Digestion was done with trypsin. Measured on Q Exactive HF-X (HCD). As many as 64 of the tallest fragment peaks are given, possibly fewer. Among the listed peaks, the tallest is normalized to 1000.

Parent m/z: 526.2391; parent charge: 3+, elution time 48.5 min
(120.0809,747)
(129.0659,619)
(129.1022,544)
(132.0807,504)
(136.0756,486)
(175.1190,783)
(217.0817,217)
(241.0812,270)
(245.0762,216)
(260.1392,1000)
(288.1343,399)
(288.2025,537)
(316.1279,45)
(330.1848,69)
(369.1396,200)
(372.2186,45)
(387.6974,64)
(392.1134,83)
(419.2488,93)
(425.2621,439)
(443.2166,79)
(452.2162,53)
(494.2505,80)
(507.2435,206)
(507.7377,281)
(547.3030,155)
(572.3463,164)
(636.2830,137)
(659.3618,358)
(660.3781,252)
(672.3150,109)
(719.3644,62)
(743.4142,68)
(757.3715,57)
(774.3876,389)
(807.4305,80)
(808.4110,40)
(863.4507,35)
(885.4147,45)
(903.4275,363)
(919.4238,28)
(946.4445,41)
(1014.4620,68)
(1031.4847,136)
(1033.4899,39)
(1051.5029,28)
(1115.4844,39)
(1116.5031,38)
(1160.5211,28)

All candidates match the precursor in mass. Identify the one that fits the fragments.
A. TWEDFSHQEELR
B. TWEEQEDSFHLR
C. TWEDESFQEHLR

Candidate B, TWEEQEDSFHLR. The b and y ions that match come to 4 for A, 12 for B and 5 for C.

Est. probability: 0.99
Peak annotations:
m/z 120.08: imm. F
m/z 175.12: y1
m/z 217.08: int ED-CO
m/z 245.08: int ED
m/z 260.14: a2
m/z 288.13: b2
m/z 288.20: y2
m/z 316.13: int WE
m/z 330.18: y5(2+)
m/z 387.70: y6(2+)
m/z 425.26: y3
m/z 443.22: y7-H2O(2+)
m/z 452.22: y7(2+)
m/z 507.24: y8-H2O(2+)
m/z 507.74: y8-NH3(2+)
m/z 636.28: y10-H2O(2+)
m/z 659.36: y5
m/z 757.37: y6-NH3
m/z 774.39: y6
m/z 885.41: y7-H2O
m/z 903.43: y7
m/z 1014.46: y8-NH3
m/z 1031.48: y8
m/z 1160.52: y9